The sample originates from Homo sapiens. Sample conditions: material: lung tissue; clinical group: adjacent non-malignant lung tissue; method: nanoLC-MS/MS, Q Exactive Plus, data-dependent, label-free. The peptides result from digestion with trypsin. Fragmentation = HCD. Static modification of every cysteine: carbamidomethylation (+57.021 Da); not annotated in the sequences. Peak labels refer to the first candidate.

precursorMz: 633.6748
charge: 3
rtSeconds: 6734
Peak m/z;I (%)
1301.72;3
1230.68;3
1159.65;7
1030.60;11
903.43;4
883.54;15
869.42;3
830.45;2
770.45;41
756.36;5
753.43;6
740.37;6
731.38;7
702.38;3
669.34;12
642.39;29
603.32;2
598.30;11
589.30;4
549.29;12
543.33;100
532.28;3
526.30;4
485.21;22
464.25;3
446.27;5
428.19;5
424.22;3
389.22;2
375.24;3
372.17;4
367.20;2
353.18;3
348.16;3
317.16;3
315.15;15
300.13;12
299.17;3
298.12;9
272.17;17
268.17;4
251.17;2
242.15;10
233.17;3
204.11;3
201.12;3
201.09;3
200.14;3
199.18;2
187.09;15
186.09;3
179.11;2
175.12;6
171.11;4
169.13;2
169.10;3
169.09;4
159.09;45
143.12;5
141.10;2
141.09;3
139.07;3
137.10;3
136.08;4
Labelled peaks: [(141.10, "int PA-CO"), (143.12, "int GL-CO"), (159.09, "immonium W"), (169.10, "int PA"), (171.11, "int GL"), (175.12, "y1"), (186.09, "int QG"), (201.09, "int AE"), (201.12, "int VT"), (242.15, "int LQ"), (268.17, "int VPA"), (272.17, "y5++"), (299.17, "int QGL"), (300.13, "b2"), (315.15, "int WQ"), (348.16, "int AEF"), (372.17, "int WQG"), (375.24, "y3"), (389.22, "int FLQ"), (428.19, "b3"), (446.27, "y4"), (485.21, "b4"), (526.30, "y5-NH3"), (543.33, "y5"), (598.30, "b5"), (642.39, "y6"), (669.34, "b6"), (740.37, "b7"), (753.43, "y7-NH3"), (770.45, "y7"), (869.42, "b8"), (883.54, "y8"), (1030.60, "y9"), (1159.65, "y10"), (1230.68, "y11"), (1301.72, "y12")]
Match: [+42.0106]-AWQGLAAEFLQVPAVTR
Certainty: 99%
Modifications: acetylation on the N-terminus
Formula: C88H135N23O24
Calculated mass: 1898.0050 Da
Error: -1.3 ppm
Order not fixed by the main ion series: A1-W2, V15-T16